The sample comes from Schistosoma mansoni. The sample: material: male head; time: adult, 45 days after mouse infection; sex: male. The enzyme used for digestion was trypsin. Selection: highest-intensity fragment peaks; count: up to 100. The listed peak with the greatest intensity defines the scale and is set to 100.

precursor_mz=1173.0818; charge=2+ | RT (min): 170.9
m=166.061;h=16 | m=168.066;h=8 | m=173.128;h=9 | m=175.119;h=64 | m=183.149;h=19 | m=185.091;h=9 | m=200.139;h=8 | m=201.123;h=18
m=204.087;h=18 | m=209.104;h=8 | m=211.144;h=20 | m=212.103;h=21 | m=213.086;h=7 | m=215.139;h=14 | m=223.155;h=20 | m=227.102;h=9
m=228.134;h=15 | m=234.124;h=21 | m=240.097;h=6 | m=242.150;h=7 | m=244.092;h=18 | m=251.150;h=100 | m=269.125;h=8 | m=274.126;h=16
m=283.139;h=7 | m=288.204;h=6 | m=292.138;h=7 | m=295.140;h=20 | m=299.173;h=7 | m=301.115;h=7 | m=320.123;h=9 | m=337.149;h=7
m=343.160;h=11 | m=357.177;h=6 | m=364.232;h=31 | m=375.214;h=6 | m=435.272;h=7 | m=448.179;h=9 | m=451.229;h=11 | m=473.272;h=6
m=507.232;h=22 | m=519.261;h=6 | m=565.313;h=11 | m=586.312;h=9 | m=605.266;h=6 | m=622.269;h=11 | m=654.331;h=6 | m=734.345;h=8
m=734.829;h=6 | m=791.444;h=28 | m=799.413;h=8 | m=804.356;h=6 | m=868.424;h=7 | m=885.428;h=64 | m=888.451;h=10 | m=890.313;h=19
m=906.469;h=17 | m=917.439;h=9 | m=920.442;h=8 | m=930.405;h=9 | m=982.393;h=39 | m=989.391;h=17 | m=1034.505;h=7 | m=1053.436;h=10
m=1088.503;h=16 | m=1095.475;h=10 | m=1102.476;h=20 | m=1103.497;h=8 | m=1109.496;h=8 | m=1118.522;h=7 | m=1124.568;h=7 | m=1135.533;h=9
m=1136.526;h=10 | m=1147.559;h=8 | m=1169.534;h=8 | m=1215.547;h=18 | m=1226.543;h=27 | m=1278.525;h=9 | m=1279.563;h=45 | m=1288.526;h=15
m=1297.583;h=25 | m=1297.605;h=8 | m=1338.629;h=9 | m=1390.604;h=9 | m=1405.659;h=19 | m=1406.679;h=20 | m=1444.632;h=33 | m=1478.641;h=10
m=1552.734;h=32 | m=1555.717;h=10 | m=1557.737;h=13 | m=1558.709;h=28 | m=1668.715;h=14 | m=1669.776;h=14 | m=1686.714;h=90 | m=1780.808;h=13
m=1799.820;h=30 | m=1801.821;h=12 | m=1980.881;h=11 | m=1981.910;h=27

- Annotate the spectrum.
  y1 +R = 175.119 | y3 +LF = 435.272 | y6 +INE = 791.444 | y7 +D = 906.469 | y9 +ND = 1135.533 | y12 +GVN = 1405.659 | y13 +F = 1552.734 | y17 = 1981.910 | b2 +LH = 251.150 | b3 +I = 364.232 | b5 +SN = 565.313 | y7-H2O = 888.451 | y9-NH3 = 1118.522 | b12-NH3++ = 654.331 | a2 = 223.155 | DFG internal = 320.123 | NLD internal = 343.160 | INE internal = 357.177

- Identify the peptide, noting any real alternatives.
  LHISNLDFGVNNDDINELFR (0.99)